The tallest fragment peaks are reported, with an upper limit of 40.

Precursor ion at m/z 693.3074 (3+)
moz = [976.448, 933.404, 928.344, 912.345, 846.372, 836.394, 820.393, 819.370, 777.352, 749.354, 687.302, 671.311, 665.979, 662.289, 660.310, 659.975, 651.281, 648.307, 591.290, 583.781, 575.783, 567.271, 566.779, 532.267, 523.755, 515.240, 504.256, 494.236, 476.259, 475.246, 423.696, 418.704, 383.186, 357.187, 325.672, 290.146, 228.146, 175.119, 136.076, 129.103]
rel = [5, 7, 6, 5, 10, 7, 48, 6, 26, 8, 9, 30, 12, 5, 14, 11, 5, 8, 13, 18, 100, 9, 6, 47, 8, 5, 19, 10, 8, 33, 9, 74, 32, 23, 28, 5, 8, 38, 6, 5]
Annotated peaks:
y1 +R 175.119
y2 +D 290.146
y4 +GF 494.236
y5++ +R 325.672
y6++ +D 383.186
y7 +A 836.394
y7++ 418.704
y8++ +L 475.246
y9++ +N 532.267
y10++ +S 575.783
y11++ +C(+47.98) 651.281
b2 +RA 228.146
b3 +E 357.187
b4 +F 504.256
b5 +S 591.290
b6 +G 648.307
b7 +E 777.352
b8 +C(+47.98) 928.344
y7-NH3 819.370
y9-NH3++ 523.755
y10-H2O++ 566.779
y10-NH3++ 567.271
a4 476.259
a7 749.354
parent-H2O+++ 687.302
Assignment: RAEFSGEC(+47.98)SNLADRGFDR
Confidence: fairly confident
Mods: trioxidation on C8 | Chemical formula: C83H128N28O33S | Theoretical neutral mass: 2076.8919 Da | Matched intensity: 74% | Backbone bonds with an ion: 15 of 17 | From protein: Beta-crystallin B1 (CRYBB1, P53674) | Species: Homo sapiens | Order not fixed by the main ion series: R1-A2, G15-F16

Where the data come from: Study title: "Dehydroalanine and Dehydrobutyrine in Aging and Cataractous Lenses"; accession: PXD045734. Taxon: Homo sapiens. The sample: material: lens fiber cells; extract: urea-insoluble fraction; lens region: cortex. Proteins were subjected to digestion with trypsin. Mass spectrometer Q Exactive, fragmentation HCD.